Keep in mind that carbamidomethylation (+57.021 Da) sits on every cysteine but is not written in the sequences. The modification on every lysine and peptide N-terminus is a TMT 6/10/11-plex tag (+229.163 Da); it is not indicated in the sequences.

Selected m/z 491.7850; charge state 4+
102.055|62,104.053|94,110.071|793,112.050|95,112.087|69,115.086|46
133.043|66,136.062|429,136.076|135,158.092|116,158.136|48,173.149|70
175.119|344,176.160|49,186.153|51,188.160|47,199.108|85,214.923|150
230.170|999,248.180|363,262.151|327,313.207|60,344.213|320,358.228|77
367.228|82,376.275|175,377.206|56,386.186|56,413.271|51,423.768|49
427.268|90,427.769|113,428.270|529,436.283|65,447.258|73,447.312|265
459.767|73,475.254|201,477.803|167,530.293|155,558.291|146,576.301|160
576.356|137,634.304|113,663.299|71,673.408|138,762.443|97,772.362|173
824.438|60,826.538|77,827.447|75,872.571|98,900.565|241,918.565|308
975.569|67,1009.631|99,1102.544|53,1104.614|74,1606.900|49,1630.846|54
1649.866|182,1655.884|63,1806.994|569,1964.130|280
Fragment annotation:
- 175.119: y1 +R
- 1606.900: y9
- 358.228: b1 +Q
- 423.768: b3^2 +MK
- 975.569: b4 +E
- 1104.614: b5 +E
- 158.092: y1-NH3
- 1964.130: precursor
- 102.055: imm. E
- 104.053: imm. M
- 112.087: imm. R-NH3
- 230.170: intact tag
Best match: QMKEEQEKAR (0.90)
Modified residues: only the fixed ones | Elemental formula: C75[13C]12H149N20[15N]3O25S | Monoisotopic mass: 1963.1129 Da | Error: -1.0 ppm | Source protein: Kinesin-like protein KIF21A (KIF21A, Q7Z4S6) | Position in protein: 776-785 | Observed mass: 1963.111 Da

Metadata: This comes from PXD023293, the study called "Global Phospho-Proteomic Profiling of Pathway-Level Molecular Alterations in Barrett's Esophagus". The sample comes from Homo sapiens. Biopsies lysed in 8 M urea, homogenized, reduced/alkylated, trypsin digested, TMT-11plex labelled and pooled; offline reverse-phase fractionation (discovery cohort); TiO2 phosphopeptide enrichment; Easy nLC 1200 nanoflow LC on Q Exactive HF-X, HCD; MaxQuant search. Recorded for this sample: material: esophageal biopsy; multiplexed: Barrett's esophagus, paired adjacent normal and non-Barrett's control biopsies. The digestion used trypsin. Run on Q Exactive HF-X. Fragment m/z values are singly charged equivalents where a charge could be assigned, and as recorded otherwise.